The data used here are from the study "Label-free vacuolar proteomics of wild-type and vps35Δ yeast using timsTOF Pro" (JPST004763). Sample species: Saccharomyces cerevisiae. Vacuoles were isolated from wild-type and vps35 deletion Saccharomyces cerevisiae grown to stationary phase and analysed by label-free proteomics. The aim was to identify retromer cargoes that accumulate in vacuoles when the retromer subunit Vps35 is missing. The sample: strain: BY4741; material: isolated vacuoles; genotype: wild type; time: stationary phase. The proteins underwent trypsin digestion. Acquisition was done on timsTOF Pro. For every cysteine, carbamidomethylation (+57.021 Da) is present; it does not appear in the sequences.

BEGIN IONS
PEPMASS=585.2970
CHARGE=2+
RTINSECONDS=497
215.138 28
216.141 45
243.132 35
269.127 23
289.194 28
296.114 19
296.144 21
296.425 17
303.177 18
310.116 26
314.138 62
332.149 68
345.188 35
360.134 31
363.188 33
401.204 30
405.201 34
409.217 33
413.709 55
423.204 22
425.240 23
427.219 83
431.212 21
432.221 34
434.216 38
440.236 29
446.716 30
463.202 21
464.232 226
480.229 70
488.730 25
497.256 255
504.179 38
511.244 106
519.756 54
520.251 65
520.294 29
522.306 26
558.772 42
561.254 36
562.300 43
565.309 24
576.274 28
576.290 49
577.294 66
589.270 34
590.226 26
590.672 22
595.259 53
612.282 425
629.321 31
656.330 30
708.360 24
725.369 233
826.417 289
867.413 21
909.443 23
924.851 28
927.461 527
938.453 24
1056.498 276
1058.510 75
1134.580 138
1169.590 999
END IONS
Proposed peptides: {"LETTLDGHQR": "99%"}
Mods: none
Molecular formula: C48H80N16O18
Calculated mass: 1168.5836 Da
Bond coverage: 8 of 9
From protein: Target of rapamycin complex subunit LST8 (LST8, P41318)
Species: Saccharomyces cerevisiae
Neutral mass: 1168.579 Da
Residues the ladder does not order: Q9-R10
Assignments: 215.14 = a2, 243.13 = b2, 303.18 = y2, 310.12 = internal DGH, 363.19 = y6^2, 405.20 = y7-NH3^2, 413.71 = y7^2, 423.20 = y3-NH3, 427.22 = b4-H2O, 431.21 = internal TTLD, 434.22 = b8^2, 440.24 = y3, 464.23 = y8^2, 480.23 = y4-NH3, 497.26 = y4, 519.76 = y9-H2O^2, 520.25 = y9-NH3^2, 576.29 = precursor-H2O^2, 595.26 = y5-NH3, 612.28 = y5, 725.37 = y6, 826.42 = y7, 867.41 = b8, 909.44 = y8-H2O, 927.46 = y8, 1056.50 = y9, 1169.59 = precursor